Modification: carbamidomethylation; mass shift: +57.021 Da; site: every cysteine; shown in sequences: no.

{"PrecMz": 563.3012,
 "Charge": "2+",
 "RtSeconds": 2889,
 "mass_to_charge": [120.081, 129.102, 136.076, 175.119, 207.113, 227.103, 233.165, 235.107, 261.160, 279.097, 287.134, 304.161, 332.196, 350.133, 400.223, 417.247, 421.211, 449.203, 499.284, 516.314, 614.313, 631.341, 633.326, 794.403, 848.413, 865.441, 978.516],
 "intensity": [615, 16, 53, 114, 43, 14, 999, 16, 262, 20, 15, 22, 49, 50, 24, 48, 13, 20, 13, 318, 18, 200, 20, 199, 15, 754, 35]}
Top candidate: FIAYDVLER 99%
PTMs: none; Elemental formula: C53H80N12O15; Calculated monoisotopic mass: 1124.5866 Da; Intensity explained: 98%; Backbone bonds with an ion: 8 of 8; Species: Homo sapiens; Observed mass: 1124.588 Da
Fragment ions: 120.08 F immonium; 136.08 Y immonium; 175.12 y1+; 207.11 int. AY-CO; 233.17 a2+; 235.11 int. AY; 261.16 b2+; 279.10 int. YD; 287.13 y2-NH3+; 304.16 y2+; 332.20 b3+; 350.13 int. AYD; 400.22 y3-NH3+; 417.25 y3+; 449.20 int. AYDV; 499.28 y4-NH3+; 516.31 y4+; 614.31 y5-NH3+; 631.34 y5+; 794.40 y6+; 848.41 y7-NH3+; 865.44 y7+; 978.52 y8+

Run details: Sampled organism(s): Homo sapiens. The spectra were recorded with HCD fragmentation.